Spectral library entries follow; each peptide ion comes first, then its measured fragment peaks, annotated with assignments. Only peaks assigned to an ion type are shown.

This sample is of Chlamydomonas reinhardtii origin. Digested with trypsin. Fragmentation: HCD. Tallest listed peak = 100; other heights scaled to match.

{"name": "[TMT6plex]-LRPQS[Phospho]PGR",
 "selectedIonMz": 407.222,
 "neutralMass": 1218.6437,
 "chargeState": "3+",
 "mass": [112.087,158.092,165.099,175.118,226.118,230.169,232.140,250.181,298.706,312.165,315.258,329.192,343.253,362.736,374.561,390.215,397.245,398.213,474.286,482.327,526.272,596.407,623.325],
 "relInt": [43,38,6,95,16,52,8,20,7,10,11,100,32,27,54,8,42,21,9,81,7,7,24],
 "annotation": ["imm. R-NH3","y1-NH3+","y3++","y1+","PQ internal","whole tag","y2+","b2++","b3++","y3-NH3+","a1+","y3+","b1+","b4++","precursor-H3PO4+++","y7-H3PO4++","b5-H3PO4++","y4-H3PO4+","b7-H3PO4++","b2-NH3+","y5-H3PO4+","b3+","y6-H3PO4+"]}
Confidence: 99%

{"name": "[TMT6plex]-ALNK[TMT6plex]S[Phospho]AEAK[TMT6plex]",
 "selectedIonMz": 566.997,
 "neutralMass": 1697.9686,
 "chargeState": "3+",
 "mass": [230.169,273.211,301.206,376.274,386.295,414.290,429.300,443.298,447.311,477.808,528.333,534.336,537.337,558.342,576.353,577.848,594.357,613.367,647.389,650.899,716.412],
 "relInt": [100,12,24,21,2,8,9,8,19,8,12,57,4,3,8,10,5,2,8,5,11],
 "annotation": ["whole tag","a1+","b1+","y1+","a2+","b2+","y2-H2O+","b4++","y2+","b5-H3PO4++","b3+","precursor-H3PO4+++","y6-H3PO4++","y3-H2O+","y3+","b7-H3PO4++","y7-H3PO4++","b8-H3PO4++","y4+","y8-H3PO4++","y5-H3PO4+"]}
Confidence: 99%